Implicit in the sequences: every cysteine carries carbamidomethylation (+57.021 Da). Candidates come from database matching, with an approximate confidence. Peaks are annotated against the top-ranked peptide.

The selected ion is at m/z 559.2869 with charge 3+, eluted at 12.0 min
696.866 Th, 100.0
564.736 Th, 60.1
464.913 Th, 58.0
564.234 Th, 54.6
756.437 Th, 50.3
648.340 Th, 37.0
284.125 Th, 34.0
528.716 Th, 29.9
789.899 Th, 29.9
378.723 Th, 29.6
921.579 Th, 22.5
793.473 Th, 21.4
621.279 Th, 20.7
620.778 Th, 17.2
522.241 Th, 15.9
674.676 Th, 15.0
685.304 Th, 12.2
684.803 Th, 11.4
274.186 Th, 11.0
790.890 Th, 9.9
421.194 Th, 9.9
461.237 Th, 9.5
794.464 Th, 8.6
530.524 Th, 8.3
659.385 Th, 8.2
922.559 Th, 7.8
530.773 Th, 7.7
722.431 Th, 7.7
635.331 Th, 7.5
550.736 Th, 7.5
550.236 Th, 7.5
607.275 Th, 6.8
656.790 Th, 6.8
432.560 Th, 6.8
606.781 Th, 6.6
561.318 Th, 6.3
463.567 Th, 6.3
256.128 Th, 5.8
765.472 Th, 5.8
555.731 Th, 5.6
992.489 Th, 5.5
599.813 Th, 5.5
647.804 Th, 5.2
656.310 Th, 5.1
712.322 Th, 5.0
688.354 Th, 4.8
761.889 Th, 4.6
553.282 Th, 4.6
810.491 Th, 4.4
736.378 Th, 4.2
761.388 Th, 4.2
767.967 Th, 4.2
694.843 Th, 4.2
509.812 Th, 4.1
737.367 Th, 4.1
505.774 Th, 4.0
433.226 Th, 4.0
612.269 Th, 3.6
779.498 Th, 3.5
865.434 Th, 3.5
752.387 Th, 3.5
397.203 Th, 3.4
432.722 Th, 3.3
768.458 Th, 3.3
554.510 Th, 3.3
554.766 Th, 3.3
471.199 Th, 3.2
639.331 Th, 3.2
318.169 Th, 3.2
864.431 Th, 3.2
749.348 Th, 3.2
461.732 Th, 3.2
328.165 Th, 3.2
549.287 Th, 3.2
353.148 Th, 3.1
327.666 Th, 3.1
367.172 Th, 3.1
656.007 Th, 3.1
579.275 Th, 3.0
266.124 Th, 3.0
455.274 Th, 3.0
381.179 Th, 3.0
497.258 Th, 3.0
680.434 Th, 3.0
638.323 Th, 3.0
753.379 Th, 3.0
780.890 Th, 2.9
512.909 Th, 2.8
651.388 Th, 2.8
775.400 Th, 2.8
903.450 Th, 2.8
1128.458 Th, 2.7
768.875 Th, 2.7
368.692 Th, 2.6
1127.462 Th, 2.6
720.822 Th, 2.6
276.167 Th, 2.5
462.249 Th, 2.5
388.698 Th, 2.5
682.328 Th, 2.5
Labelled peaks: y2 (274.19), y8(2+) (505.77), y9(2+) (549.29), y10(2+) (599.81), y11(2+) (648.34), y12(2+) (696.87), y12(3+) (464.91), y13(2+) (761.39), y14(2+) (789.90), b3 (284.13), b4 (381.18), b6 (579.28), y8-NH3(2+) (497.26), y11-H2O(2+) (639.33), y12-NH3(2+) (688.35), y13-H2O(2+) (752.39), y14-H2O(2+) (780.89), a3 (256.13), parent-H2O(3+) (553.28), y13(2+) M+1 (761.89)
Top hit: PGEPPTSPQERPEVR
Confidence in the match: 99%
Modifications: none; Elemental formula: C71H114N22O25; Theoretical neutral mass: 1674.8325 Da; Precursor error: +3.8 ppm; Explained intensity: 33%; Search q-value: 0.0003; Protein match: DNA-binding protein (MXAN_0228, Q1DFR3); Location: 81-95; Species: Myxococcus xanthus; Neutral mass: 1674.839 Da

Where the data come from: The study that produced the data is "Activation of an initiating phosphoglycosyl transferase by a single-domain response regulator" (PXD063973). The origin of the sample is Myxococcus xanthus DK 1622. Conditions of this sample: strain: DK1622 background; material: cells. Digested with trypsin. Spectra from Orbitrap Exploris 480, fragmentation method HCD.